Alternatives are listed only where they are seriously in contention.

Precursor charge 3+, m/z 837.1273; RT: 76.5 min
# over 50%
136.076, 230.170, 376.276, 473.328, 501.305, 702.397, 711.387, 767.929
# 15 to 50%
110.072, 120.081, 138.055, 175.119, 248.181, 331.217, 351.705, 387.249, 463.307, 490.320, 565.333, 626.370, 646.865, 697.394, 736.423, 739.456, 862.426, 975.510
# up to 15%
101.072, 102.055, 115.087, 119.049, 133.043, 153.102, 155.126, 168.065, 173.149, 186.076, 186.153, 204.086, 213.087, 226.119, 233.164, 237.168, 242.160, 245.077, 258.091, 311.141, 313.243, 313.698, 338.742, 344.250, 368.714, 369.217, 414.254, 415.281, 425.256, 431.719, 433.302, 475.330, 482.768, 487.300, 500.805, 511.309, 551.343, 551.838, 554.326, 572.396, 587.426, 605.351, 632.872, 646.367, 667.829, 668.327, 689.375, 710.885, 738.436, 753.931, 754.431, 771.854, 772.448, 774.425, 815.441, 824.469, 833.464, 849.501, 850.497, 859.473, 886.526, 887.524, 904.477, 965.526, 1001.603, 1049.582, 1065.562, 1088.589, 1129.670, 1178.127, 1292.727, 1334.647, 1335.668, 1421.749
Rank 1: (tmt)-K(tmt)ADLDQYELLC(cam)PDNK(tmt) (99%)
PTMs: a TMT 6/10/11-plex tag on the N-terminus, a TMT 6/10/11-plex tag on K1, carbamidomethylation on C11 and a TMT 6/10/11-plex tag on K15 | Chemical formula: C102[13C]12H184N23[15N]3O34S | Intensity explained: 53% | Cleavages seen: 12 of 14 | Precursor neutral mass: 2508.360 Da | Termini: one end was not made by the enzyme | Order not shown by the fragments: A2-D3, L4-D5
Fragment matches: Imm-Q at 101.072 | Imm-E at 102.055 | Imm-C(cam) at 133.043 | Imm-Y at 136.076 | int PD at 213.087 | intact tag at 230.170 | int C(cam)P at 258.091 | y4²⁺ at 351.705 | y1 at 376.276 | b3²⁺ at 387.249 | y5²⁺ at 431.719 | y2 at 490.320 | b5²⁺ at 501.305 | b6²⁺ at 565.333 | b1 at 587.426 | y3 at 605.351 | b7²⁺ at 646.865 | y4 at 702.397 | b8²⁺ at 711.387 | b9²⁺ at 767.929 | b10²⁺ at 824.469 | y5 at 862.426 | b11²⁺ at 904.477 | y6 at 975.510 | b5 at 1001.603 | y7 at 1088.589 | b6 at 1129.670 | b7 at 1292.727 | b8 at 1421.749

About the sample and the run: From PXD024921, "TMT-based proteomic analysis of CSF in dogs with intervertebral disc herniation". In terms of species, the sample is from Canis lupus familiaris. Sample details: material: cerebrospinal fluid; multiplexed groups: intervertebral disc herniation and healthy control, with pooled internal standard. Cleavage enzyme: trypsin. The data come from Q Exactive Plus.